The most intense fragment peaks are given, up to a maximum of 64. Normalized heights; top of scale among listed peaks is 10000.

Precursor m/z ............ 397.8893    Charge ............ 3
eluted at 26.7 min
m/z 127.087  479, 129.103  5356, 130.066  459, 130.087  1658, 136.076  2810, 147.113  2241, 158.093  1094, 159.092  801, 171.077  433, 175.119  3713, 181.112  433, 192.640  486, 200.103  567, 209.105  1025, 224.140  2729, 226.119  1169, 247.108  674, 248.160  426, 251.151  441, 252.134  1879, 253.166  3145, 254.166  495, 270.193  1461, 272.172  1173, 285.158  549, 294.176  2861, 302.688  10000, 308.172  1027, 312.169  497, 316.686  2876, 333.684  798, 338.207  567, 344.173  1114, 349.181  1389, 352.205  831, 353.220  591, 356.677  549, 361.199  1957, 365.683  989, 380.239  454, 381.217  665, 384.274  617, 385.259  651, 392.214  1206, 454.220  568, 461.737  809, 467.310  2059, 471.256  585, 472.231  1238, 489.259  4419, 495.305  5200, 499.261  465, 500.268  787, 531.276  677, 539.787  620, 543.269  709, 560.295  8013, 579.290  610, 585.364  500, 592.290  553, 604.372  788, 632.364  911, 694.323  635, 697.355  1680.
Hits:
  LRPQHAQWR	firm, 99%
Elemental formula: C53H82N20O12
Calculated monoisotopic mass: 1190.6421 Da
Intensity explained: 54%
Bond coverage: 7 of 8
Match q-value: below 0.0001
Residues whose order the peaks leave open: P3-Q4
Explained peaks: b2-NH3++ = 127.087 | y1-NH3 = 158.093 | imm(W) = 159.092 | y1 = 175.119 | internal AQ = 200.103 | internal HA = 209.105 | internal PQ = 226.119 | b4++ = 248.160 | b2-NH3 = 253.166 | b2 = 270.193 | b5-NH3++ = 308.172 | b5++ = 316.686 | y2-NH3 = 344.173 | y5++ = 349.181 | b6++ = 352.205 | y2 = 361.199 | p-NH3+++ = 392.214 | y7++ = 461.737 | a4 = 467.310 | y3-NH3 = 472.231 | y3 = 489.259 | b4 = 495.305 | b8-H2O++ = 500.268 | y8-NH3++ = 531.276 | y8++ = 539.787 | y4-NH3 = 543.269 | y4 = 560.295 | a5 = 604.372 | b5 = 632.364 | y5 = 697.355

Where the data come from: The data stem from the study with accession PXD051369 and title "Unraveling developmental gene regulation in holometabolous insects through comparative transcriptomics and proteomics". Sampled organism(s): Bombyx mori. Recorded for this sample: material: whole animal; time: pupa, day 3 post-pupation; stage: pupa. Digest: trypsin. Which instrument and fragmentation? Orbitrap Exploris 480 and HCD.